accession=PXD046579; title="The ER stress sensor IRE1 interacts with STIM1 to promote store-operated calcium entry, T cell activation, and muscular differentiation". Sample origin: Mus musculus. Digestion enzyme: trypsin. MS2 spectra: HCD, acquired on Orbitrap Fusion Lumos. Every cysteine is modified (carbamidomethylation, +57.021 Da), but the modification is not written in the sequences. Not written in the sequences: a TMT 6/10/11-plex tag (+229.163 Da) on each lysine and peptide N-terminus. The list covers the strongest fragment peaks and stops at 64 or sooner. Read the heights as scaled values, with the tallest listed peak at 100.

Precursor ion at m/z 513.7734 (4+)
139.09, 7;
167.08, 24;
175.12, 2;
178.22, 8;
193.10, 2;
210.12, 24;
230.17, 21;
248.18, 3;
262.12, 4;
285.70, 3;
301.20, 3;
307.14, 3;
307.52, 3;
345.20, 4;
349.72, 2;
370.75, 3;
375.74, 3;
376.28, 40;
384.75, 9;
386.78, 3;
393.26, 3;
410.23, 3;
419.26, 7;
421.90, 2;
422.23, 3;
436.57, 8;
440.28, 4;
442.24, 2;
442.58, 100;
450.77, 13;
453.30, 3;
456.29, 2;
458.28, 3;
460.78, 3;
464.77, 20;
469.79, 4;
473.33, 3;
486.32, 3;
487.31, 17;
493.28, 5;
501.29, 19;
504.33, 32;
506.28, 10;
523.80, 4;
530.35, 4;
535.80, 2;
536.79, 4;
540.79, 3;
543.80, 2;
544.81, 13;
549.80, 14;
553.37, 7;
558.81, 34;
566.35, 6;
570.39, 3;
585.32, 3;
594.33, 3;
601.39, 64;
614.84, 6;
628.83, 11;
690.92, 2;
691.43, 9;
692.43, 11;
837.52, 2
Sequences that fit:
1. RALPTCT[Phospho]SASPPQK (prob. 0.50)
2. RALPTCTSAS[Phospho]PPQK (prob. 0.30)
3. RALPTCTS[Phospho]ASPPQK (prob. 0.10)
4. RALPT[Phospho]CTSASPPQK (prob. 0.05)
Measured neutral mass: 2051.064 Da
Matched peaks, taking the likeliest candidate:
  601.39 y3+
  376.28 y1+
  504.33 y2+
  230.17 tag ion
  464.77 b6++
  487.31 y2-NH3+
  549.80 b8-H3PO4++
  628.83 b10-H3PO4++
  506.28 b7-H3PO4++
  384.75 b5++
  553.37 b3-NH3+
  440.28 b2-NH3+
  570.39 b3+
  285.70 b3++
  301.20 y3++
  375.74 b5-H2O++
  486.32 y2-H2O+
  585.32 b9-H3PO4++
  349.72 y4++